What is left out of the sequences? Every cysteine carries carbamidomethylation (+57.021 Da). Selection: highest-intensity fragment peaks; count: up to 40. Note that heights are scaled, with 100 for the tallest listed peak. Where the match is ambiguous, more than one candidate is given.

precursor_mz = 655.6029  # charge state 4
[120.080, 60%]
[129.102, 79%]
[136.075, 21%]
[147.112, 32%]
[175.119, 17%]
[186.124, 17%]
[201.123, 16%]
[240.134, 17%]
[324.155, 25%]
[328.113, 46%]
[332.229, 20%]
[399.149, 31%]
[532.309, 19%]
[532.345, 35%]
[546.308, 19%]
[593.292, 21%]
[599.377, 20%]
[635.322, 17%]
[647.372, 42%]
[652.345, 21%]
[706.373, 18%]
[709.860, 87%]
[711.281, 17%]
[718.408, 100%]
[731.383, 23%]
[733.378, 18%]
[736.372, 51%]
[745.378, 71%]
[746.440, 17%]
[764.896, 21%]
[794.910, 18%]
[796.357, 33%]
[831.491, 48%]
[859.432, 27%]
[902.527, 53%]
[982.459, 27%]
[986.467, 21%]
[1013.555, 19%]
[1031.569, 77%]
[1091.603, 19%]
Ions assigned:
| m/z | ion |
|---|---|
| 147.112 | y1+ +K |
| 332.229 | y3+ +GK |
| 532.345 | y5+ +SL |
| 647.372 | y6+ +D |
| 718.408 | y7+ +A |
| 831.491 | y8+ +L |
| 902.527 | y9+ +A |
| 1031.569 | y10+ +E |
| 764.896 | y15++ |
| 324.155 | b3+ +PPE |
| 593.292 | b6+ +PAT |
| 706.373 | b7+ +L |
| 1091.603 | b11+ |
| 546.308 | b11++ |
| 652.345 | b13++ +PD |
| 709.860 | b14++ +D |
| 745.378 | b15++ +A |
| 794.910 | b16++ +V |
| 859.432 | b17++ +E |
| 129.102 | y1-H2O+ |
| 1013.555 | y10-H2O+ |
| 736.372 | b15-H2O++ |
| 186.124 | KG internal |
| 201.123 | TV internal |
| 328.113 | PDD internal |
| 399.149 | PDDA internal |
Putative IDs:
1) PPEPATLKGTVPDDAVEALADSLGKK [high]
Modifications: none | Molecular formula: C115H191N29O40 | Calculated mass: 2618.3803 Da | Bond coverage: 15 of 25 | Protein's organism: Homo sapiens | Observed mass: 2618.382 Da | Order not shown by the fragments: P1-E3, P4-T6, K8-V11, P12-D13, S22-L23, G24-K25

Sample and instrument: Organism(s): Homo sapiens. Peptide fragmentation: HCD.